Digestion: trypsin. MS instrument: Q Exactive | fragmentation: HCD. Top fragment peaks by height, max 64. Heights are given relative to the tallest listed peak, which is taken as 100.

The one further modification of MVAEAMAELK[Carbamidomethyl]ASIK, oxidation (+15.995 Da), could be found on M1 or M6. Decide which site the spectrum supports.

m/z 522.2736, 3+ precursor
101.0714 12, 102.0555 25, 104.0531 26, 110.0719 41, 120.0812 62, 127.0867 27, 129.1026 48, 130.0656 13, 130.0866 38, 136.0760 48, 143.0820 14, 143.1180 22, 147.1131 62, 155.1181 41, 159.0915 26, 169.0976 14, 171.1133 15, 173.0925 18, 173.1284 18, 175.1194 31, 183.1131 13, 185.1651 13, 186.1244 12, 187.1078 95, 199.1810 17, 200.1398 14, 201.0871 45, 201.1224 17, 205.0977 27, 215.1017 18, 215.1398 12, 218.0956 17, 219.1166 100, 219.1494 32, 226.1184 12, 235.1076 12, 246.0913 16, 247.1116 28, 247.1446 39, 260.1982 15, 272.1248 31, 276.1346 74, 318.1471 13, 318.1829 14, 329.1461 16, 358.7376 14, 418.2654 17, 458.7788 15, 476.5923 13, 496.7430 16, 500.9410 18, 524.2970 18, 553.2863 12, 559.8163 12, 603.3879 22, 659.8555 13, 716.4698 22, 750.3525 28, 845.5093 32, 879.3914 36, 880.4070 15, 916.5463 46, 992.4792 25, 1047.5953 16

The site is M1, that is, M[Oxidation]VAEAMAELK[Carbamidomethyl]ASIK. b2 at 247.1116, y9(2+) at 524.2970 and y9 at 1047.5953 can be explained by M1 but not by M6.

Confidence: 90%
Ions assigned:
219.1166 → a2
147.1131 → y1
129.1026 → y1-H2O
916.5463 → y8
130.0866 → y1-NH3
845.5093 → y7
272.1248 → int(AEA)
247.1116 → b2
104.0531 → M immonium
102.0555 → E immonium
716.4698 → y6
603.3879 → y5
500.9410 → precursor-CH4SO(3+)
524.2970 → y9(2+)
418.2654 → y4
201.1224 → y4-NH3(2+)
1047.5953 → y9
260.1982 → y2
458.7788 → y8(2+)
358.7376 → y6(2+)
659.8555 → y12(2+)
183.1131 → b2-CH4SO
318.1471 → b3
559.8163 → y10(2+)